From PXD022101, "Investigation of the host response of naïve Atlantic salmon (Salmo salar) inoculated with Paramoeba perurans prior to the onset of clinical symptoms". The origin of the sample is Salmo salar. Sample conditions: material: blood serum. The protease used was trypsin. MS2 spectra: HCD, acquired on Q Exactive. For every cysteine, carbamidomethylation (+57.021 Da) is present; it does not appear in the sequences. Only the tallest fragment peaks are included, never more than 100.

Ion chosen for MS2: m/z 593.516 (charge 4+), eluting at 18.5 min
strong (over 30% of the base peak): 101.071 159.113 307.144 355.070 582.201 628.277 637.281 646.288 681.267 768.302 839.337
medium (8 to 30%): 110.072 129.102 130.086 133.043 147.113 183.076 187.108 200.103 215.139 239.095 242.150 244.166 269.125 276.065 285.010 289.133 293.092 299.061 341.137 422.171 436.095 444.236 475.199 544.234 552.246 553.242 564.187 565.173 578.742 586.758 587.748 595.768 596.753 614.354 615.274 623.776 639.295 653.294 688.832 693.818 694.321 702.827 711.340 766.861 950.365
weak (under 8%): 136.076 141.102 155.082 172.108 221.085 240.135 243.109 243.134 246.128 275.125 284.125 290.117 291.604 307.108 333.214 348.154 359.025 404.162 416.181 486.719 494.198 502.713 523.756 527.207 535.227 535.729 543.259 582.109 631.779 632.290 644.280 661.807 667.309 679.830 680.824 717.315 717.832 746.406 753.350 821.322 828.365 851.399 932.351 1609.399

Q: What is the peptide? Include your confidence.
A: VSDNQGLHHDSTIQASVCDCK (confidence 0.99)

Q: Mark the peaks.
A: [(147.113, "y1"), (307.144, "y2"), (422.171, "y3"), (582.201, "y4"), (291.604, "y4++"), (681.267, "y5"), (341.137, "y5++"), (768.302, "y6"), (839.337, "y7"), (553.242, "y14+++"), (187.108, "b2"), (416.181, "b4"), (544.234, "b5"), (851.399, "b8"), (552.246, "b10++"), (595.768, "b11++"), (646.288, "b12++"), (702.827, "b13++"), (766.861, "b14++"), (129.102, "y1-H2O"), (130.086, "y1-NH3"), (289.133, "y2-H2O"), (290.117, "y2-NH3"), (404.162, "y3-H2O"), (564.187, "y4-H2O"), (565.173, "y4-NH3"), (821.322, "y7-H2O"), (950.365, "y8-NH3"), (475.199, "y8-H2O++"), (284.125, "b3-H2O"), (527.207, "b5-NH3"), (586.758, "b11-H2O++"), (637.281, "b12-H2O++"), (693.818, "b13-H2O++"), (694.321, "b13-NH3++"), (159.113, "a2"), (172.108, "int(QA-CO)"), (200.103, "int(QA)"), (215.139, "int(TI)"), (242.150, "int(IQ)"), (243.109, "int(NQ)"), (275.125, "int(HH)"), (276.065, "int(CD)"), (436.095, "int(CDC)"), (101.071, "Imm-Q"), (110.072, "Imm-H"), (133.043, "Imm-C(cam)")]

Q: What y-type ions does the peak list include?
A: y1, y2, y3, y4, y5, y6, y7 and y14.